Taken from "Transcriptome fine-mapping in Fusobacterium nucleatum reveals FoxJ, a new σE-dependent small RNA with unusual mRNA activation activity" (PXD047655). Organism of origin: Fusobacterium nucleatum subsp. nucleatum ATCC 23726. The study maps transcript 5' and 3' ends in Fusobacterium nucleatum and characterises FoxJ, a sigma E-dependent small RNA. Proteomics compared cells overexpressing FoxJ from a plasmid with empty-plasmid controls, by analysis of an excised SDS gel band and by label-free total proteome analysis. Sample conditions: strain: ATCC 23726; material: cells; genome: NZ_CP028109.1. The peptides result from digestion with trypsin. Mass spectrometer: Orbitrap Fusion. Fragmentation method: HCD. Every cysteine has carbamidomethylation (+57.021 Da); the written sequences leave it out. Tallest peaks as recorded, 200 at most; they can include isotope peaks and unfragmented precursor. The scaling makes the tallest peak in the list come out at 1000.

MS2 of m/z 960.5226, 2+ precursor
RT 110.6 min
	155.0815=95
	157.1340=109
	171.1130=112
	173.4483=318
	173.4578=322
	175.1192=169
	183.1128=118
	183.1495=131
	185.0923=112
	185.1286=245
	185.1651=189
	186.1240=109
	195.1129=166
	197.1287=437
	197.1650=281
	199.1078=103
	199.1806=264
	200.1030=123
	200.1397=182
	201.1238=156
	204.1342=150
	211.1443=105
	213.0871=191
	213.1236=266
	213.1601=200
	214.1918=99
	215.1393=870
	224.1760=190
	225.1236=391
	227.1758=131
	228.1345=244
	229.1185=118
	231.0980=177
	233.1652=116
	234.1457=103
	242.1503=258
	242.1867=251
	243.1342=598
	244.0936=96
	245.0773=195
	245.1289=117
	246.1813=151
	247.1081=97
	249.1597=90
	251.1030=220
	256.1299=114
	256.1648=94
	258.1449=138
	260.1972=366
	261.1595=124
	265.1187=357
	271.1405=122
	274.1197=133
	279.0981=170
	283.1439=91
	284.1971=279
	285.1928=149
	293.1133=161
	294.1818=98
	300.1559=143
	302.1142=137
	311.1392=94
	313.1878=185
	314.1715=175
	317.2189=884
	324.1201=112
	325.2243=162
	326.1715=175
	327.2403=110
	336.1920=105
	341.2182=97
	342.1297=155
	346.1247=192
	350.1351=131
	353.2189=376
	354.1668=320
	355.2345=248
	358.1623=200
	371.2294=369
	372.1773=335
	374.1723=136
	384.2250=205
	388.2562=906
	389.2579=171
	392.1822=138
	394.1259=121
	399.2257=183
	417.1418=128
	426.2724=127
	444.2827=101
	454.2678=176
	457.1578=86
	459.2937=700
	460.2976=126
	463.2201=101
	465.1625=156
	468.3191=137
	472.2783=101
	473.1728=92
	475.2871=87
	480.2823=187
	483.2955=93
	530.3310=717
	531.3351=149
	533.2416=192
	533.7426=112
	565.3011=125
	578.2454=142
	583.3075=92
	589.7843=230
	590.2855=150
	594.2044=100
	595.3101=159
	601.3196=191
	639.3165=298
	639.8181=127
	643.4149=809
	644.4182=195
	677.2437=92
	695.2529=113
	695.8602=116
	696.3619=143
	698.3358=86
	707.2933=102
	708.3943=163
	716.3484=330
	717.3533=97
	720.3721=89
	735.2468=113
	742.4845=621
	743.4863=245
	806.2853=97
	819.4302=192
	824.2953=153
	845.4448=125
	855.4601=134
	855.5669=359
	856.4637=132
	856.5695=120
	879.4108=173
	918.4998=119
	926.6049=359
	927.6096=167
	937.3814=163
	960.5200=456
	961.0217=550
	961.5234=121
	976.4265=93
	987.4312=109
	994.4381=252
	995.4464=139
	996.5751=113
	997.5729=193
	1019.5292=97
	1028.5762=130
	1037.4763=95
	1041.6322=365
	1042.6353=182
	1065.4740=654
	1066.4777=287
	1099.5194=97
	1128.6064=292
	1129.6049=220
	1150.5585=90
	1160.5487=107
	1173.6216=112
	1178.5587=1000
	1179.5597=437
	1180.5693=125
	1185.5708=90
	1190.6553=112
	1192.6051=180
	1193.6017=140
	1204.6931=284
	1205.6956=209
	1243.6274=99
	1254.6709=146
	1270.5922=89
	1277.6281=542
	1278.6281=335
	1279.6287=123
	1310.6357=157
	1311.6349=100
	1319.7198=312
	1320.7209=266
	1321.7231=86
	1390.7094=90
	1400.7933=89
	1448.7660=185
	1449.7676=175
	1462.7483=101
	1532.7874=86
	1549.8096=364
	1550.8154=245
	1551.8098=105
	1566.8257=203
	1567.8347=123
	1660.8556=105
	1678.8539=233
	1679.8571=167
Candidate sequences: {"KLETEDYDAIVLAAAGLK": "very strong"}
Chemical formula: C86H142N20O29
Monoisotopic mass: 1919.0252 Da
Precursor mass error: +2.9 ppm
Explained intensity: 63%
Backbone bonds with an ion: 15 of 17
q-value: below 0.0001
Species: Fusobacterium nucleatum
Observed mass: 1919.031 Da
Peak identities:
157.1340 int. AI-CO
171.1130 int. GL
185.1286 int. AI
185.1651 int. IV-CO
200.1030 int. AAG
213.0871 int. ET-H2O
213.1601 int. IV
214.1918 a2
215.1393 int. LE-CO
224.1760 b2-H2O
225.1236 int. LE-H2O
231.0980 int. ET
242.1503 int. AGL
242.1867 b2
243.1342 int. LE
245.0773 int. ED
251.1030 int. DY-CO
256.1648 int. LAA
260.1972 y2
271.1405 int. AAAG
279.0981 int. DY
284.1971 int. AIV
300.1559 int. DAI
313.1878 int. AAGL
317.2189 y3
346.1247 int. TED
350.1351 int. YDA
353.2189 b3-H2O
355.2345 int. VLAA
371.2294 b3
388.2562 y4
389.2579 y4 isotope
394.1259 int. DYD
399.2257 int. DAIV
444.2827 a4
454.2678 b4-H2O
459.2937 y5
460.2976 y5 isotope
463.2201 int. YDAI
465.1625 int. DYDA
472.2783 b4
530.3310 y6
531.3351 y6 isotope
533.2416 b9 2+
533.7426 b9 2+ isotope
583.3075 b5-H2O
589.7843 b10 2+
590.2855 b10 2+ isotope
601.3196 b5
639.3165 b11 2+
639.8181 b11 2+ isotope
643.4149 y7
644.4182 y7 isotope
695.8602 b12 2+
696.3619 b12 2+ isotope
698.3358 b6-H2O
716.3484 b6
717.3533 b6 isotope
742.4845 y8
743.4863 y8 isotope
855.5669 y9
856.5695 y9 isotope
879.4108 b7
926.6049 y10
927.6096 y10 isotope
960.5200 precursor 2+
961.0217 precursor 2+ isotope
961.5234 precursor 2+ 2nd isotope
976.4265 b8-H2O
994.4381 b8
995.4464 b8 isotope
1037.4763 a9
1041.6322 y11
1042.6353 y11 isotope
1065.4740 b9
1066.4777 b9 isotope
1150.5585 a10
1160.5487 b10-H2O
1178.5587 b10
1179.5597 b10 isotope
1180.5693 b10 2nd isotope
1204.6931 y12
1205.6956 y12 isotope
1277.6281 b11
1278.6281 b11 isotope
1279.6287 b11 2nd isotope
1319.7198 y13
1320.7209 y13 isotope
1321.7231 y13 2nd isotope
1390.7094 b12
1448.7660 y14
1449.7676 y14 isotope
1532.7874 b14
1549.8096 y15
1550.8154 y15 isotope
1551.8098 y15 2nd isotope
1660.8556 b16
1678.8539 y16
1679.8571 y16 isotope